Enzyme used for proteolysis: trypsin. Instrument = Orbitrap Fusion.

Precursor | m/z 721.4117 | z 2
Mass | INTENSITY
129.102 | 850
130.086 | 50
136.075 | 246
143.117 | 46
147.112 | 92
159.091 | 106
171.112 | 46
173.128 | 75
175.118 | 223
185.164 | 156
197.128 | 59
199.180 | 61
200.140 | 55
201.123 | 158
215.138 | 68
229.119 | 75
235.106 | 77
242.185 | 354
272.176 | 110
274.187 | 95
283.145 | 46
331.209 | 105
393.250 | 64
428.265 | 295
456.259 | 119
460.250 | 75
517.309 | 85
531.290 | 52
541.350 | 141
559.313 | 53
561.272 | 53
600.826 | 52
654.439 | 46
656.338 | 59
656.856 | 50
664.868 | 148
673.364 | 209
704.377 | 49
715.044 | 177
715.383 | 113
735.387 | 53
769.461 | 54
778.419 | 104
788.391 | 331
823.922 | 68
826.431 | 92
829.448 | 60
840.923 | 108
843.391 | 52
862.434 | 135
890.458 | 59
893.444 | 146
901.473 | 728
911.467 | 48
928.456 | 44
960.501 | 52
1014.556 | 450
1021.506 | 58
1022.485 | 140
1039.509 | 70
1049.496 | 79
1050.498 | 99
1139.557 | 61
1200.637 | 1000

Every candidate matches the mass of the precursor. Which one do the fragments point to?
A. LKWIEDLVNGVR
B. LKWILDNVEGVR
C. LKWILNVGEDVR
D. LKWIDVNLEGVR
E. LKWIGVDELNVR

The answer is LKWILDNVEGVR, option B. b and y ions that find a matching peak: 11 for A, 17 for B, 12 for C, 12 for D and 10 for E.

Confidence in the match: 99%
Assigned peaks:
imm. W	159.09
y1	175.12
internal LD-CO	201.12
internal LD	229.12
b2	242.19
y2	274.19
y3	331.21
b3	428.27
y4	460.25
b4	541.35
y5	559.31
y10(2+)	600.83
b5	654.44
y6-NH3	656.34
y11(2+)	664.87
y6	673.36
b6	769.46
y7	788.39
y8	901.47
y9	1014.56
y10	1200.64